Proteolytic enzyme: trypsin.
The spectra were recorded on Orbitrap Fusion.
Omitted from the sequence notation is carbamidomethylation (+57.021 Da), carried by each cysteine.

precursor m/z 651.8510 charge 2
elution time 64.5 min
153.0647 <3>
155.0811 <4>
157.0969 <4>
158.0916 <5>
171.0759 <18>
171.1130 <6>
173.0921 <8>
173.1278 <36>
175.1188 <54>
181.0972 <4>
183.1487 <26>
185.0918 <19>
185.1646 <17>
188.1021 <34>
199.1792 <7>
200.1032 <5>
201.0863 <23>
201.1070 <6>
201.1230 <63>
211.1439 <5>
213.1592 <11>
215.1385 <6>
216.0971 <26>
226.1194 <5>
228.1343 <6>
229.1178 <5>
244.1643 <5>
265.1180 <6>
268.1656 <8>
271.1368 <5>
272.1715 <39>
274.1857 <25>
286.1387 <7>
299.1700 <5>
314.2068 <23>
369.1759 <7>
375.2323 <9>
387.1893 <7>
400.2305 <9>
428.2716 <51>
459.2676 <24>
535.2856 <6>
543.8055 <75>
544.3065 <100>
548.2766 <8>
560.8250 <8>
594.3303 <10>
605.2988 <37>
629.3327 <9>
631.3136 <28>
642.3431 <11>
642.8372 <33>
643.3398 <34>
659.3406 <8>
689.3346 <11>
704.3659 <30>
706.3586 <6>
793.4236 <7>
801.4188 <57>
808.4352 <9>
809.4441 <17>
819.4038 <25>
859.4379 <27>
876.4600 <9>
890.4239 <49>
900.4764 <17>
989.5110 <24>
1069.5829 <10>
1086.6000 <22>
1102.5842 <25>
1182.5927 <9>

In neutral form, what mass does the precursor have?
Take the m/z, subtract 1.00728, multiply what remains by 2, and you get 1301.687 Da.

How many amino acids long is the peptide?
A total of 13 residues.

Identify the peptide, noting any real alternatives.
TVLVADVGGTNTR (confidence 98%)

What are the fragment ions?
158.0916 = y1-17, 173.1278 = a2, 175.1188 = y1, 201.1230 = b2, 216.0971 = internal-GGT, 286.1387 = internal-VAD, 314.2068 = b3, 548.2766 = y5, 605.2988 = y6, 643.3398 = prec-17^2, 704.3659 = y7, 890.4239 = y9, 1102.5842 = y11

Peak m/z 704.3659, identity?
m/z 704.3659 = y7; the last 7 residues (VGGTNTR), charge 1+.

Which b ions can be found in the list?
b2 and b3.